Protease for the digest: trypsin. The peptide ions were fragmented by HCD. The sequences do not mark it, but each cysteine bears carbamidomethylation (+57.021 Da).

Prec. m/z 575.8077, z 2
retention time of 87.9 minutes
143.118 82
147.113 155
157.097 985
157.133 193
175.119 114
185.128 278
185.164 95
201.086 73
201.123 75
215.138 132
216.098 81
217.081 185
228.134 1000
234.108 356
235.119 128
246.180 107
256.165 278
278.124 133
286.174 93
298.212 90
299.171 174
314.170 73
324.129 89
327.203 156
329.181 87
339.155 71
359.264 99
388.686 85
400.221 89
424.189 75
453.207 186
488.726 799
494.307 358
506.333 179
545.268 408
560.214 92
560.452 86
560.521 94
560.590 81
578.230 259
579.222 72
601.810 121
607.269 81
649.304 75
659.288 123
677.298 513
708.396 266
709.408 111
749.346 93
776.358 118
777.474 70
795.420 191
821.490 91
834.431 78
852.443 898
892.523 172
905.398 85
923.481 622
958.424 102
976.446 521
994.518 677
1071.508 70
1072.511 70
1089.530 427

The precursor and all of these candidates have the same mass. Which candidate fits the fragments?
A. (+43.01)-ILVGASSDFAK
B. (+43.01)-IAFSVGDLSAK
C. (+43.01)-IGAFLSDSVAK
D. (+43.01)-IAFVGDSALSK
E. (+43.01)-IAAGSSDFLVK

E - (+43.01)-IAAGSSDFLVK.

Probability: 99%
Ion assignments: 147.113 y1+, 157.097 b1+, 216.098 AGS internal, 228.134 b2+, 246.180 y2+, 299.171 b3+, 359.264 y3+, 506.333 y4+, 708.396 y6+, 795.420 y7+, 834.431 y8-H2O+, 852.443 y8+, 923.481 y9+, 994.518 y10+